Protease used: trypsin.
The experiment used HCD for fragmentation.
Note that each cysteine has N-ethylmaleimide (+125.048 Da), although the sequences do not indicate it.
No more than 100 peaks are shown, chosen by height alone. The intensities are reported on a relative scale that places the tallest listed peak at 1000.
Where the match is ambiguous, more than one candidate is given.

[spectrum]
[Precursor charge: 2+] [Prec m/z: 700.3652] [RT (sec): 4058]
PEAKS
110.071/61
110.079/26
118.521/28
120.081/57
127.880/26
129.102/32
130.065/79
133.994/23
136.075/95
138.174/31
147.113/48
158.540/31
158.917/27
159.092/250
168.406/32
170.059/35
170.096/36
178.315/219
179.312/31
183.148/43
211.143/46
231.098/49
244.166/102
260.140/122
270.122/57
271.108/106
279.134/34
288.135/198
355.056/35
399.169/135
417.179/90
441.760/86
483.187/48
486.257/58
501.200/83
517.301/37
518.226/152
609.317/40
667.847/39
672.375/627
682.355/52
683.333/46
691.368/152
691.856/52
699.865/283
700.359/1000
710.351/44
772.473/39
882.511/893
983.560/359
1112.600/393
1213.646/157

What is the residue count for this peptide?
A total of 12 residues.

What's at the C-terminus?
Lysine, i.e. K.

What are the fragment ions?
147.113 -> y1+ +K | 244.166 -> y2+ +P | 672.375 -> y6+ | 882.511 -> y8+ +PL | 441.760 -> y8++ | 983.560 -> y9+ +T | 1112.600 -> y10+ +E | 1213.646 -> y11+ +T | 288.135 -> b2+ +WT | 417.179 -> b3+ +E | 518.226 -> b4+ +T | 129.102 -> y1-H2O+ | 270.122 -> b2-H2O+ | 399.169 -> b3-H2O+ | 710.351 -> b6-H2O+ | 260.140 -> a2+ | 691.368 -> p-H2O++ | 691.856 -> p-NH3++ | 183.148 -> internal-PL-CO | 211.143 -> internal-PL | 231.098 -> internal-TE | 120.081 -> F immonium | 159.092 -> W immonium

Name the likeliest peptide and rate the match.
  WTETPLPPFSPK	near certain, 99%

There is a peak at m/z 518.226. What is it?
m/z 518.226: b4+, the first 4 residues (WTET), charge 1+.

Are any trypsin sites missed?
No site was missed.

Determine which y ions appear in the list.
y1, y2, y6, y8, y9, y10 and y11.

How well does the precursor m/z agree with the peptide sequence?
The error is -1.8 ppm, given a calculated m/z of 700.3665.